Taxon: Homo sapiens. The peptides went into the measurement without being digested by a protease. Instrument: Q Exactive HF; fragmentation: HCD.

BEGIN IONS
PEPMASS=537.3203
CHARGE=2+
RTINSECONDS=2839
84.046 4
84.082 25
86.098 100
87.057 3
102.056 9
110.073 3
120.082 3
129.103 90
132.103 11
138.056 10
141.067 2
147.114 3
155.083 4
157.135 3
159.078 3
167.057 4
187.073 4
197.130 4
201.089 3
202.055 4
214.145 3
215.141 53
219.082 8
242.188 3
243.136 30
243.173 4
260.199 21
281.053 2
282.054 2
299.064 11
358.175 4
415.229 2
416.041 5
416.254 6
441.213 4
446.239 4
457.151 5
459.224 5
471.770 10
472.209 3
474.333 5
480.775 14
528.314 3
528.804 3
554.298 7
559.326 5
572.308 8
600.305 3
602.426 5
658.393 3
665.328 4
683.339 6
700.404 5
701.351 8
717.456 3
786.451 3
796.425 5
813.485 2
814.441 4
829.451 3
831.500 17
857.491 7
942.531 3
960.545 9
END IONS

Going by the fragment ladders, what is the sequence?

Precursor at m/z 537.3203 and 2+, hence neutral mass 1072.626 Da.

y ladder, starting at 19.018 for water plus a proton, read from the C-terminus:
y1 132.103: +113.085 = L/I
y2 260.199: +128.096 = K
y4 474.333: +214.134 = a gap consistent with L/I + T
y5 602.426: +128.093 = K
y6 717.456: +115.030 = D
y7 831.500: +114.044 = N
y8 960.545: +129.045 = E
MH+ exceeds the last y ion by 113.09, corresponding to L/I

Stepping through the b ions from the N-terminus, beginning from a proton (1.007):
b2 243.136: +242.129 = a gap consistent with E + L/I, or K + N
b4 472.209: +229.073 = a gap consistent with D + N
b5 600.305: +128.096 = K
b6 701.351: +101.046 = T
b7 814.441: +113.090 = L/I
b8 942.531: +128.090 = K
Remainder from the last b ion to MH+ minus water: 113.09 = L/I

The peptide that matches is LENDKTIKL, with a calculated mass of 1072.613 Da. These steps cannot tell L from I.

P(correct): 99%
Identified fragments: 86.098 [imm. L/I], 215.141 [a2], 243.136 [b2], 84.082 [imm. K-NH3], 260.199 [y2], 831.500 [y7], 480.775 [y8++], 132.103 [y1], 471.770 [b8++], 102.056 [imm. E], 960.545 [y8], 701.351 [b6], 572.308 [a5], 683.339 [b6-H2O], 416.254 [y7++], 602.426 [y5], 459.224 [internal-NDKT], 796.425 [b7-H2O], 474.333 [y4], 358.175 [internal-NDK], 243.173 [y2-NH3], 84.046 [imm. E-H2O], 814.441 [b7], 472.209 [b4], 87.057 [imm. N], 242.188 [y2-H2O], 528.804 [prec-NH3++], 942.531 [b8], 717.456 [y6], 600.305 [b5], 528.314 [prec-H2O++], 813.485 [y7-H2O]
Likely also present: AM[+15.9949]AQVIGDRV, charge 2, m/z 538.29; its peaks: 219.082 [b2], 446.239 [y4], 559.326 [y5], 658.393 [y6], 786.451 [y7], 857.491 [y8]